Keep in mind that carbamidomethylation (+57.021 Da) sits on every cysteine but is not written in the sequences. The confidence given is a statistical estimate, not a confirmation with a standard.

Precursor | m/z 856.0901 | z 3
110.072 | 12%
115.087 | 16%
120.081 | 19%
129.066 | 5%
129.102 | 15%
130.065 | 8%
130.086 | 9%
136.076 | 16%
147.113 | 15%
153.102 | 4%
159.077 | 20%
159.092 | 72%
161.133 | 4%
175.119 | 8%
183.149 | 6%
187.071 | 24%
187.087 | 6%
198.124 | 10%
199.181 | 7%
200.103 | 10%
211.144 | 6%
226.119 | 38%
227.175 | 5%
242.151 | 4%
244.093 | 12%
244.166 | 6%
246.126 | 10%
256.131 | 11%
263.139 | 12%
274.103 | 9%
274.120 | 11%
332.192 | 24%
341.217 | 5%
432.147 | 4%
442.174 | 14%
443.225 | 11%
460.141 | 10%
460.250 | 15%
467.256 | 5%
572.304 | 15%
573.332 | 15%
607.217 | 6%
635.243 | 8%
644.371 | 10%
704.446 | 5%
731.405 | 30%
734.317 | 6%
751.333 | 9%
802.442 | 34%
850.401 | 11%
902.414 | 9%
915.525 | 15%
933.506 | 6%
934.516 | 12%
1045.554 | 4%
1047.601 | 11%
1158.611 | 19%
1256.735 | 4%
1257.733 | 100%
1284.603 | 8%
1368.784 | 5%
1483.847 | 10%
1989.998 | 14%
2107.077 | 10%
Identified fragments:
y1	147.113
y3	332.192
y4	460.250
y5	573.332
y6	644.371
y7	731.405
y8	802.442
y9	915.525
y11	1158.611
y19	2107.077
b2	187.071
b3	274.103
y1-H2O	129.102
y1-NH3	130.086
y4-NH3	443.225
y18-H2O	1989.998
b4-H2O	442.174
a2	159.077
internal-LQ	242.151
internal-NE	244.093
internal-SW	274.120
imm(H)	110.072
imm(W)	159.092
Peptide: DASWVQQEEHVVNELASALQGQK [high, 99%]
Mods: none
Formula: C110H172N32O39
Bonds covered: 12 of 22
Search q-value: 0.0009

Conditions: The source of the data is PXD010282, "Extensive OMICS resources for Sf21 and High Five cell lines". Species listed for the study: Spodoptera frugiperda and Trichoplusia ni. Sample details: strain: Sf21; material: cells; extract: tryptic peptides, high pH reversed-phase prefractionated; method: MaxQuant Andromeda peak list, HCD FTMS. Peptides were produced with trypsin as the protease. These are deconvoluted peaks, so an ion of higher charge, the precursor included, can appear at its 1+ m/z.